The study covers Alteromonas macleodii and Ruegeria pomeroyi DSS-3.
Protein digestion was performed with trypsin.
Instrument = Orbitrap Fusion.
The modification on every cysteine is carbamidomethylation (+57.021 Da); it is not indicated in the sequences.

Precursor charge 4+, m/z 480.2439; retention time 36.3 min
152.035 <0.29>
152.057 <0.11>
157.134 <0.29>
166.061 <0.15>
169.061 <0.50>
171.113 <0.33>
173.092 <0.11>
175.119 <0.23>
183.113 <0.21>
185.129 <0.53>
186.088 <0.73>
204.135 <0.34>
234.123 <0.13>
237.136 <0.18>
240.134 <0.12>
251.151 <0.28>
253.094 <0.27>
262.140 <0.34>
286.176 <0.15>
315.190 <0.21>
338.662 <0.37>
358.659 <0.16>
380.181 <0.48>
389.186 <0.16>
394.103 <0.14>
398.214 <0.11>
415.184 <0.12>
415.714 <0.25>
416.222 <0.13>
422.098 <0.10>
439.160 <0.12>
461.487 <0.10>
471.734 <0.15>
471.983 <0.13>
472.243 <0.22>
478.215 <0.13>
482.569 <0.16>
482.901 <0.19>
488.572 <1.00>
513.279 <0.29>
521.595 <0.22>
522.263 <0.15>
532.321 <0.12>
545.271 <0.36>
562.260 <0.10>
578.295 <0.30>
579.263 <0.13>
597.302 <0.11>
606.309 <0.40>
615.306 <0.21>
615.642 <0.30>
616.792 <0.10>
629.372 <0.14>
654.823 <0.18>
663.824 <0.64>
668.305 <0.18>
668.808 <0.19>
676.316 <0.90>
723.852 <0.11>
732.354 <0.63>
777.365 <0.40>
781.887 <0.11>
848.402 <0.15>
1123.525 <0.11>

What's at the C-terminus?
Lysine [K].

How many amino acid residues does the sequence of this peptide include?
It has 18 residues.

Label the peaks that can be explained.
{"y2+ +GK": 204.14, "y4+ +GH": 398.21, "y9++": 513.28, "y11++ +GE": 606.31, "y12++ +D": 663.82, "y13++ +H": 732.35, "y13+++": 488.57, "y14++ +V": 781.89, "y14+++": 521.60, "y15+++ +A": 545.27, "y16+++ +V": 578.30, "b2+ +GQ": 186.09, "y11-H2O++": 597.30, "y12-H2O++": 654.82, "b2-NH3+": 169.06, "int DGEI": 415.18, "int HDGE": 439.16}

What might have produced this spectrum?
GQVAVHDGEIRTQEGHGK
Confidence: confident, 99%
Other possibilities: none found

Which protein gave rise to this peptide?
D-hydantoinase/dihydropyrimidinase (hydA, Q5LSI5, Ruegeria pomeroyi), residues 431 to 448.